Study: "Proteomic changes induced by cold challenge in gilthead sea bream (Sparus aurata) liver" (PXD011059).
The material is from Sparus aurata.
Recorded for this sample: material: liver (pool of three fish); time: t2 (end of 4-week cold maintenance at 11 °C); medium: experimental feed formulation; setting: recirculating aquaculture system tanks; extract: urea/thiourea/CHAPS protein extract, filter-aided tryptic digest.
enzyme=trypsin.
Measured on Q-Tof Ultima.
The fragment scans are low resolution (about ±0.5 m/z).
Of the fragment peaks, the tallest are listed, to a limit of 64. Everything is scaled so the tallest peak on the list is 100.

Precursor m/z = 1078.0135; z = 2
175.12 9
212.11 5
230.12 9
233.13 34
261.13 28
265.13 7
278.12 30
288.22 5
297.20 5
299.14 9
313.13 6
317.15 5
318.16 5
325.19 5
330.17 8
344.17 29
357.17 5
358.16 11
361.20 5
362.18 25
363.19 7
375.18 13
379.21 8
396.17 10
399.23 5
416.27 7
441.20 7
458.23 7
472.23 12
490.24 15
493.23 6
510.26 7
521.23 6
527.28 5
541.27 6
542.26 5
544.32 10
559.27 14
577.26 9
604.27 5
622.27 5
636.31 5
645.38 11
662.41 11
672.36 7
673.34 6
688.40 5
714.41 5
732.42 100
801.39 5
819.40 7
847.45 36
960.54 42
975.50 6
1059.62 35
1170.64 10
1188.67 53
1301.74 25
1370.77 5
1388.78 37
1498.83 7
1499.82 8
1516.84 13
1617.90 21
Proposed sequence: YNPYTQSIEVLDSTQQLR, probability 0.99
Elemental formula: C94H147N25O33
Theoretical neutral mass: 2154.0593 Da
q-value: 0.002
Measured neutral mass: 2154.012 Da
Residues the ladder does not order: Y1-N2
Peak labels:
175.12  y_1
288.22  y_2
416.27  y_3
544.32  y_4
645.38  y_5
732.42  y_6
847.45  y_7
960.54  y_8
1059.62  y_9
1188.67  y_10
1301.74  y_11
1388.78  y_12
1516.84  y_13
1617.90  y_14
278.12  b_2
375.18  b_3
399.23  y_3-NH3
527.28  y_4-NH3
714.41  y_6-H2O
1170.64  y_10-H2O
1370.77  y_12-H2O
1498.83  y_13-H2O
1499.82  y_13-NH3
261.13  b_2-NH3
357.17  b_3-H2O
358.16  b_3-NH3
521.23  b_4-NH3
622.27  b_5-NH3
510.26  a_4